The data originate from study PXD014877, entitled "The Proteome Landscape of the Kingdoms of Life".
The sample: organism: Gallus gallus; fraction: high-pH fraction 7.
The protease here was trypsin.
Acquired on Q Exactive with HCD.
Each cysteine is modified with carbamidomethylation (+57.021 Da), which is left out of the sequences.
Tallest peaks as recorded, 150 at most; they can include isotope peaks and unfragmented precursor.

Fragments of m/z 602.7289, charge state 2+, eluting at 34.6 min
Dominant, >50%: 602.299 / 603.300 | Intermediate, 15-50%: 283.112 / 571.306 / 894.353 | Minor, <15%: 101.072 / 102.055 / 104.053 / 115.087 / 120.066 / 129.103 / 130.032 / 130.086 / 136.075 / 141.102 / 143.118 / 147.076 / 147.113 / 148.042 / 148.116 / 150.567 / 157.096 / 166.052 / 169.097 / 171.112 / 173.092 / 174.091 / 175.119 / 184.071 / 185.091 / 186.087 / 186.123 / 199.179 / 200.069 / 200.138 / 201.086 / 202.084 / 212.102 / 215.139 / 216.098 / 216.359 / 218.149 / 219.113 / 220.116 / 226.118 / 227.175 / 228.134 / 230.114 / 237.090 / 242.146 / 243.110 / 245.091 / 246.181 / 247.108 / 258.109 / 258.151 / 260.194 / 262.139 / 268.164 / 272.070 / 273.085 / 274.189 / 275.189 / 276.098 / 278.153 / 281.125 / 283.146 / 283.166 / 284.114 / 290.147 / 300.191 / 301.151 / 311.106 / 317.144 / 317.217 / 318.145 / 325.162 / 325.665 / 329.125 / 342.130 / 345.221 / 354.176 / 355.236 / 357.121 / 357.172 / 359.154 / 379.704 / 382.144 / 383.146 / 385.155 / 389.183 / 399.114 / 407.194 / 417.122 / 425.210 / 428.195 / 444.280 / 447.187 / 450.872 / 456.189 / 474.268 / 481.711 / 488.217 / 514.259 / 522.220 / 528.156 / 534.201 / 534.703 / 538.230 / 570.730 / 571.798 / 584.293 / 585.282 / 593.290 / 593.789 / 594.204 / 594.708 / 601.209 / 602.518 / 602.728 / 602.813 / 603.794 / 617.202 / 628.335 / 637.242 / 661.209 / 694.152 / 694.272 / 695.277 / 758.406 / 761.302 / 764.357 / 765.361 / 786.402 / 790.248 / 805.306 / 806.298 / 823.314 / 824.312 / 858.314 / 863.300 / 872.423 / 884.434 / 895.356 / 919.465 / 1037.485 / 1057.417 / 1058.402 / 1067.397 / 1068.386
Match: M[Oxidation]YAEGDDEMK [99%]
Formula: C48H73N11O21S2 | Calculated monoisotopic mass: 1203.4424 Da | Explained intensity: 32% | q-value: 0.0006 | Protein: Calcyclin-binding protein (CACYBP, A0A8V0YGN9) | Residues: 235-244
Fragment ions: 102.06: E immonium, 104.05: M immonium, 129.10: y1-H2O, 130.09: y1-NH3, 136.08: Y immonium, 147.11: y1, 148.12: y1 isotope, 247.11: b2-CH4SO, 258.11: internal AEG, 278.15: y2, 283.11: a2, 284.11: a2 isotope, 311.11: b2, 318.15: b3-CH4SO, 382.14: b3, 383.15: b3 isotope, 389.18: y3-H2O, 407.19: y3, 417.12: internal EGDD, 447.19: b4-CH4SO, 522.22: y4, 570.73: parent-CH4SO 2+, 602.73: parent 2+, 694.27: y6, 695.28: y6 isotope, 805.31: y7-H2O, 823.31: y7, 824.31: y7 isotope, 863.30: b8-CH4SO, 894.35: y8, 895.36: y8 isotope, 1057.42: y9